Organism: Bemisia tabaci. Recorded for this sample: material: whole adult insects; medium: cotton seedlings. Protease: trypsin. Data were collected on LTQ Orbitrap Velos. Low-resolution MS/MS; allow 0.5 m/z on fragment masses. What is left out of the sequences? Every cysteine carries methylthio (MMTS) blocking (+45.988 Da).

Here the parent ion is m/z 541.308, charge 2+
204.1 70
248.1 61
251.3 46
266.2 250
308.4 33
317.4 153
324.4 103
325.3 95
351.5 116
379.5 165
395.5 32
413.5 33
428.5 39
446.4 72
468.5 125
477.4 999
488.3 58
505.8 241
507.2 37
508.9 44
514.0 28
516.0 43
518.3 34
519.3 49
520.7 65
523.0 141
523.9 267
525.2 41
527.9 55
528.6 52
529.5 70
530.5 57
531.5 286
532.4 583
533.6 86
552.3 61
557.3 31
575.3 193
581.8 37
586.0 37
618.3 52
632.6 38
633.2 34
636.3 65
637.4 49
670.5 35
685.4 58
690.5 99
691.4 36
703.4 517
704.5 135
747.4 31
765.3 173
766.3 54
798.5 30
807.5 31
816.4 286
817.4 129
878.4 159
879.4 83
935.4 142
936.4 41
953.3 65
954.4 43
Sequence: AGHIKEELGK - 90%
Calculated mass: 1080.5928 Da
Intensity explained: 64%
Bonds covered: 9 of 9
Protein match: Mitochondrial import inner membrane translocase subunit TIM44 (BEMITA_LOCUS12221, A0A9P0F9J2)
Position in protein: 162-171
Species: Bemisia tabaci
Residues whose order the peaks leave open: none
Fragment annotation: 204.1 y2, 248.1 b3-H2O, 266.2 b3, 317.4 y3, 446.4 y4, 468.5 b9^2 or y8-H2O^2, 477.4 y8^2, 505.8 y9^2, 507.2 b5, 532.4 precursor-H2O^2, 557.3 y5-H2O, 575.3 y5, 618.3 b6-H2O, 636.3 b6, 685.4 y6-H2O, 703.4 y6, 704.5 y6 iso1, 747.4 b7-H2O, 765.3 b7, 766.3 b7 iso1, 798.5 y7-H2O, 816.4 y7, 817.4 y7 iso1, 878.4 b8, 879.4 b8 iso1, 935.4 b9